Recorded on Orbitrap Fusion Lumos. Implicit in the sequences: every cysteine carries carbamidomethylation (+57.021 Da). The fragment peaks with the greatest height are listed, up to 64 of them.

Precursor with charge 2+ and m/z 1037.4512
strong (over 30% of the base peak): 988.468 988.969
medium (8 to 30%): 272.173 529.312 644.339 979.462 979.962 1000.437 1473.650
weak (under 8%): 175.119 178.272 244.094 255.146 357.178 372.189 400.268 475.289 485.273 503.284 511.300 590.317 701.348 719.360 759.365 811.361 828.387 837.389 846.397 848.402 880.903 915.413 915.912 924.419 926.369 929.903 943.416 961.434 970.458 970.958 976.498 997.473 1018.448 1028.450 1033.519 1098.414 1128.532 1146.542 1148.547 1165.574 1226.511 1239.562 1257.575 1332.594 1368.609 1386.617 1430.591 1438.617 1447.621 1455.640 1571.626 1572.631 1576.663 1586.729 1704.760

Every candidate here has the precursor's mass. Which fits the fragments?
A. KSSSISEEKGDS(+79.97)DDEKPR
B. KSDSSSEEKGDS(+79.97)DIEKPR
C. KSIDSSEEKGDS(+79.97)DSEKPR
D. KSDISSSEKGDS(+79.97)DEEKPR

Select A (KSSSISEEKGDS(+79.97)DDEKPR).

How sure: 0.99
Interpreted peaks: 988.969 (parent-H3PO4(2+) 13C), 988.468 (parent-H3PO4(2+)), 1000.437 (y9-H3PO4), 529.312 (y4), 1473.650 (y13-H3PO4), 272.173 (y2), 644.339 (y5), 400.268 (y3), 1128.532 (y10-H3PO4), 828.387 (y7-H3PO4), 976.498 (b9), 1148.547 (b11), 924.419 (y17-H3PO4(2+)), 1257.575 (y11-H3PO4), 848.402 (b8), 1447.621 (b14-H3PO4), 880.903 (y16-H3PO4(2+)), 503.284 (b5), 719.360 (b7), 1386.617 (y12-H3PO4), 475.289 (a5), 926.369 (y7), 1332.594 (b13-H3PO4), 759.365 (y6), 1098.414 (y9), 943.416 (y8-H3PO4), 485.273 (b5-H2O), 1028.450 (parent-H2O(2+)), 511.300 (y4-H2O), 175.119 (y1), 1704.760 (b16-H3PO4), 1576.663 (b15-H3PO4), 1586.729 (y14-H3PO4), 590.317 (b6), 701.348 (b7-H2O), 1572.631 (y13 13C), 255.146 (y2-NH3), 1226.511 (y10), 837.389 (y15-H3PO4(2+)), 1571.626 (y13), 372.189 (b4-H2O), 1033.519 (b10)